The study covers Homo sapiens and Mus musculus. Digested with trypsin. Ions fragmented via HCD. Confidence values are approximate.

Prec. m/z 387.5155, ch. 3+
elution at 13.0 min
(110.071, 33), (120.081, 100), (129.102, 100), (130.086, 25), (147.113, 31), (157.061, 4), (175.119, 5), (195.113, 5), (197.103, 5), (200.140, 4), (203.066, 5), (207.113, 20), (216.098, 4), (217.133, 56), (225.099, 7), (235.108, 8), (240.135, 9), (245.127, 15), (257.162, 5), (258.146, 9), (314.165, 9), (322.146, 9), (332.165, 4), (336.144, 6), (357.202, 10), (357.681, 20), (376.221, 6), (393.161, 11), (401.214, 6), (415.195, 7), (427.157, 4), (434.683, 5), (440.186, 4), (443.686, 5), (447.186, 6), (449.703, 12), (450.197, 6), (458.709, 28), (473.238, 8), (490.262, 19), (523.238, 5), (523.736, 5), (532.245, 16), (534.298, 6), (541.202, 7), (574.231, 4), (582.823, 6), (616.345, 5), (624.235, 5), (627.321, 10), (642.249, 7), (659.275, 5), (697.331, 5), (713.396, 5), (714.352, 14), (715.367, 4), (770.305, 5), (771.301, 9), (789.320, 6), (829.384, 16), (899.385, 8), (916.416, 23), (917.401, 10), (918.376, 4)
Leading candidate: FPSHEVDSSR - 95%
Modifications: none
Formula: C49H73N15O18
Precursor mass error: -1.0 ppm
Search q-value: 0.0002
Species: Homo sapiens
Neutral mass: 1159.525 Da
Assigned peaks: {"120.081": "imm F", "217.133": "a2", "110.071": "imm H", "458.709": "y8++", "916.416": "y8", "829.384": "y7", "245.127": "b2", "449.703": "y8-H2O++", "899.385": "b8", "415.195": "y7++", "450.197": "b8++", "447.186": "y4-NH3", "175.119": "y1", "697.331": "b6", "332.165": "b3"}